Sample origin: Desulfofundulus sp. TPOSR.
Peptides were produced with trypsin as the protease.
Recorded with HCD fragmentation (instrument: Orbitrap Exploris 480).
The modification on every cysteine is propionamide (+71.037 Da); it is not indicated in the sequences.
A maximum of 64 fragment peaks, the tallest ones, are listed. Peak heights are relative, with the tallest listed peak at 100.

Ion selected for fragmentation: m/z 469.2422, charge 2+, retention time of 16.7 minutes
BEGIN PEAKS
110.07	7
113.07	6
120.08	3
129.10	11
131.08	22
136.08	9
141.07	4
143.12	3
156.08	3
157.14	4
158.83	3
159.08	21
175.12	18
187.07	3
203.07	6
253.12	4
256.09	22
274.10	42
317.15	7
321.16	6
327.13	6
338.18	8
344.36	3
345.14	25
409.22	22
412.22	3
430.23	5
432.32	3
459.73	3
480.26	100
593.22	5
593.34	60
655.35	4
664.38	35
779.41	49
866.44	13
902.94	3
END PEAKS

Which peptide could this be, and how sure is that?
ASDAIAAYR, confident, 99%

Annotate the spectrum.
131.08 a(2), 136.08 immonium Y, 141.07 b(2)-18, 159.08 b(2), 175.12 y(1), 187.07 int. DA, 203.07 int. SD, 256.09 b(3)-18, 274.10 b(3), 317.15 a(4), 321.16 y(2)-17, 327.13 b(4)-18, 338.18 y(2), 345.14 b(4), 409.22 y(3), 480.26 y(4), 593.34 y(5), 664.38 y(6), 779.41 y(7), 866.44 y(8)

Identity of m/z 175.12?
It is y(1) at m/z 175.12: the last residue (R), charge 1+.